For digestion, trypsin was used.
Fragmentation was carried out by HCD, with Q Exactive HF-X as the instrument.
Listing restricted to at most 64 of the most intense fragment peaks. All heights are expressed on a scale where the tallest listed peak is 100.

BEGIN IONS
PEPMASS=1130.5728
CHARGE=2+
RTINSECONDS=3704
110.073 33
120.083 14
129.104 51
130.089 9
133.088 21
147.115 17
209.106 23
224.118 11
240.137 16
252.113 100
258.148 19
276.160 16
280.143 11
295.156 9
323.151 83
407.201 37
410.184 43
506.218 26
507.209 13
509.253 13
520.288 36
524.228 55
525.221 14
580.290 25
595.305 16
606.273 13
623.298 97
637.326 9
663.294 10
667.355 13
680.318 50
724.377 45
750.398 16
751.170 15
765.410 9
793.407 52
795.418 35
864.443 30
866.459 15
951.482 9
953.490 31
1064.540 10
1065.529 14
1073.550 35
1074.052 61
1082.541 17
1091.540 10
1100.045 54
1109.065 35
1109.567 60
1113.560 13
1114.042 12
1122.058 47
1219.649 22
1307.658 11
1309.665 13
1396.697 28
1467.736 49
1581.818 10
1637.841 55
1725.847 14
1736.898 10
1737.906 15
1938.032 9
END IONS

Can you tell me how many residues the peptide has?
Length: 22 residues.

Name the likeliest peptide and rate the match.
(+43.01)-AHASNVGIASNLESAAGFLMEK, 0.90

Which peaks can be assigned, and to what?
  147.115 y1
  276.160 y2
  407.201 y3
  520.288 y4
  667.355 y5
  724.377 y6
  795.418 y7
  866.459 y8
  953.490 y9
  1082.541 y10
  1309.665 y12
  1396.697 y13
  1467.736 y14
  1637.841 y16
  1736.898 y17
  1073.550 y21++
  252.113 b2
  323.151 b3
  410.184 b4
  524.228 b5
  623.298 b6
  680.318 b7
  793.407 b8
  864.443 b9
  951.482 b10
  1065.529 b11
  1307.658 b13
  129.104 y1-H2O
  130.089 y1-NH3
  258.148 y2-H2O
  1064.540 y21-H2O++
  506.218 b5-H2O
  606.273 b6-NH3
  663.294 b7-NH3
  224.118 a2
  295.156 a3
  595.305 a6
  765.410 a8
  1122.058 precursor-NH3++
  209.106 int HA
  110.073 imm H
  120.083 imm F
  1074.052 y21++ isotope
  1737.906 y17 isotope

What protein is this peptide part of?
Phosphoglycerate kinase (pgk, A0A5F0N648, Carnobacterium divergens), residues 157 to 178 (other genes whose proteins hold it: 1).

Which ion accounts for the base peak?
The ion b2 accounts for m/z 252.113: the first 2 residues (AH), charge 1+.